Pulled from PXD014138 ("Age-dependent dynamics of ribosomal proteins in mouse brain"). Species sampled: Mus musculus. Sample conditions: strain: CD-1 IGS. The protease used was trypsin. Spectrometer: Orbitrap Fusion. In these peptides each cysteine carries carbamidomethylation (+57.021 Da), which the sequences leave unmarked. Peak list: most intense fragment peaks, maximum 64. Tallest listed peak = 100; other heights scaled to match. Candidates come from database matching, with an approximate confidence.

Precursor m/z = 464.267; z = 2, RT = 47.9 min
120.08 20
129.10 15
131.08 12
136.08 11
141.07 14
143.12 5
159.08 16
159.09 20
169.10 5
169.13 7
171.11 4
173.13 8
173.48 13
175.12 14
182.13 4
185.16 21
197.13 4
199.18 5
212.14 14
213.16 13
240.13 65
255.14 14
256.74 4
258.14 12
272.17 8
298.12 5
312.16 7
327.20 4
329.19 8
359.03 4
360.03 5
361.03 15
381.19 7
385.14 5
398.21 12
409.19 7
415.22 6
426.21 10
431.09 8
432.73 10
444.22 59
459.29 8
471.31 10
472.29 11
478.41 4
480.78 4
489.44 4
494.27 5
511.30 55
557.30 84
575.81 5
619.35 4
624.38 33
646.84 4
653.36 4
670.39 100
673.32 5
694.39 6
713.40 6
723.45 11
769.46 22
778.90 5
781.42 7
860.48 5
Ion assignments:
  670.39 y6
  557.30 y5
  240.13 b3-H2O
  444.22 y4
  769.46 y7
  185.16 int. VL-CO
  159.08 b2
  141.07 b2-H2O
  175.12 y1
  255.14 y2-NH3
  213.16 int. VL
  258.14 b3
  131.08 a2
  426.21 y4-H2O
  272.17 y2
  329.19 y3
  312.16 y3-NH3
  653.36 y6-NH3
Match: GTVLLS[Formyl]GPR
Est. probability: 90%
Mods: formylation on S6
Formula: C40H70N12O13
Calculated mass: 926.5185 Da
Matched intensity: 54%
Cleavages seen: 7 of 8
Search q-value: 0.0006
Protein match: Large ribosomal subunit protein eL18 (Rpl18, P35980)
Organism: Mus musculus
Neutral mass: 926.519 Da